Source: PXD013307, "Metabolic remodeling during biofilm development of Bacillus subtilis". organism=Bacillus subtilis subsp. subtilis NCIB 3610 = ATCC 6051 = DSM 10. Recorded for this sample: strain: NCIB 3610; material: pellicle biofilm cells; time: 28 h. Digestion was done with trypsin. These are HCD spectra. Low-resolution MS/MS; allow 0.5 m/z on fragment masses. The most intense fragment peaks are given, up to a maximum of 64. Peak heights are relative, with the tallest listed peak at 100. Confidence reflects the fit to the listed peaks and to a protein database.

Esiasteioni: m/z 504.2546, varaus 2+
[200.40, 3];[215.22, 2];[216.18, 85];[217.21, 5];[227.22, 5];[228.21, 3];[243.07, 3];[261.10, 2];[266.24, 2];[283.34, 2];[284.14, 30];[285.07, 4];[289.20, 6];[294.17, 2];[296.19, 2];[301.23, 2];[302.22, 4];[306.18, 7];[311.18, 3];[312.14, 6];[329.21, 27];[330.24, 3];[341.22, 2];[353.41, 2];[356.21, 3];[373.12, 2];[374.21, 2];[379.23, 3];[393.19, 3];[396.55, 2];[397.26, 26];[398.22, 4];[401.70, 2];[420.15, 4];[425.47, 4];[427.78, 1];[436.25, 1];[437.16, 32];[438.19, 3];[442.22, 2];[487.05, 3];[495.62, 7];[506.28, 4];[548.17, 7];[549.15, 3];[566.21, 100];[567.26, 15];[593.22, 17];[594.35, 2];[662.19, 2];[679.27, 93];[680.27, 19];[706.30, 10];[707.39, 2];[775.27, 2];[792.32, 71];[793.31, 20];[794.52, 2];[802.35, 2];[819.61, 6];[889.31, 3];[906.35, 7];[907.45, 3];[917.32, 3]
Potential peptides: {"TNLLEMMR": "near certain, 99%"}
PTMs: none
Theoretical neutral mass: 1006.4940 Da
Mass error: +0.7 ppm
Explained intensity: 73%
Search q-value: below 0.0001
Source protein: Isochorismatase (dhbB, P45743)
Residues: 132-139
Measured neutral mass: 1006.495 Da
Peak annotations:
  216.18 b2+
  289.20 y2-NH3+
  301.23 a3+
  306.18 y2+
  311.18 b3-H2O+
  312.14 b3-NH3+
  329.21 b3+
  420.15 y3-NH3+
  437.16 y3+
  438.19 y3+ iso1
  548.17 y4-H2O+
  566.21 y4+
  567.26 y4+ iso1
  679.27 y5+
  680.27 y5+ iso1
  792.32 y6+
  793.31 y6+ iso1
  889.31 y7-NH3+
  906.35 y7+
  907.45 y7+ iso1